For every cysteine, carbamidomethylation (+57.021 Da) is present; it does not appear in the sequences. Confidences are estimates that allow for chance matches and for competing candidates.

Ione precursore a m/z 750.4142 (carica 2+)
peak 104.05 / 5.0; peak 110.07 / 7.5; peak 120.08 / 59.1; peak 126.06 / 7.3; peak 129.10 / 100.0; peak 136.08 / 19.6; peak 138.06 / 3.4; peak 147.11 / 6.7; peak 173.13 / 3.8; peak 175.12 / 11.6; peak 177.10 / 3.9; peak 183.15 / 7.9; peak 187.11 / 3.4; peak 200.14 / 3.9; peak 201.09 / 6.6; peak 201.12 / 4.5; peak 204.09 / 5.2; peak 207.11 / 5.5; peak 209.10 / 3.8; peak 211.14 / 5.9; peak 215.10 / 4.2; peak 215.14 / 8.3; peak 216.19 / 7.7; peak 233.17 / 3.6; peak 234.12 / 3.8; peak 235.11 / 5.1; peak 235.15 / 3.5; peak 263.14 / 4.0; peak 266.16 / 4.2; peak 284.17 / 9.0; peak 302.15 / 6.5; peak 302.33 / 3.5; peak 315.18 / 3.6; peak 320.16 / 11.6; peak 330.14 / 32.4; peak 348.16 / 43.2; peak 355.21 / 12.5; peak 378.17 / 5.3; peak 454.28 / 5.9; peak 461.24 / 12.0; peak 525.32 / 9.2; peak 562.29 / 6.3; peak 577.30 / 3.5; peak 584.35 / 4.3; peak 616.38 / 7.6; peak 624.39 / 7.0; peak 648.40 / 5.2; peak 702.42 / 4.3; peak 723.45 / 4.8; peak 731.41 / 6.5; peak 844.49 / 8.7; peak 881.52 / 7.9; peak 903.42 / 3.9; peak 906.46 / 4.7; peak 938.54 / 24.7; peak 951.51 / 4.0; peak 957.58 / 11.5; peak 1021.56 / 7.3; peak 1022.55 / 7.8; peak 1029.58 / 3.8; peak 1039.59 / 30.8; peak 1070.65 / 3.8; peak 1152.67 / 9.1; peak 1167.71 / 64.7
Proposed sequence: [Acetyl]-ASFLTGGTVVAVAHK, probability 99%
Modified residues: acetylation on the N-terminus | Elemental formula: C68H110N18O20 | Mass error: -0.4 ppm | Matched intensity: 62% | Bond coverage: 12 of 14 | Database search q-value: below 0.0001 | Observed mass: 1498.814 Da | Order taken from the database: A1-S2, G7-T8
Identified fragments:
* 129.10 = y1-H2O
* 120.08 = immonium F
* 348.16 = b3
* 330.14 = b3-H2O
* 1039.59 = y11
* 938.54 = y10
* 355.21 = y3
* 461.24 = b4
* 320.16 = a3
* 525.32 = y5
* 1152.67 = y12
* 284.17 = y2
* 215.14 = int LT
* 881.52 = y9
* 110.07 = immonium H
* 624.39 = y6
* 147.11 = y1
* 201.09 = b2
* 562.29 = b5
* 454.28 = y4
* 207.11 = int SF-CO
* 235.11 = int SF
* 723.45 = y7
* 201.12 = int TV
* 266.16 = y2-H2O
* 209.10 = int AH
* 173.13 = int TV-CO
Apparently also in the isolation window: GFKPILLDNTIIR, 2+, precursor 750.45. Ions: y1 175.12, y5 616.38, y6 731.41, y7 844.49, y8 957.58, y10 1167.71

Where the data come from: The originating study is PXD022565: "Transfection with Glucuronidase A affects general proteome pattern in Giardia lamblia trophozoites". The specimen is from Giardia duodenalis assemblage B. The sample: strain: WBC6; material: trophozoites; genotype: wild type (untransfected); medium: modified TYI-S-33. Digestion was done with trypsin. MS2 spectra: HCD, acquired on Q Exactive HF.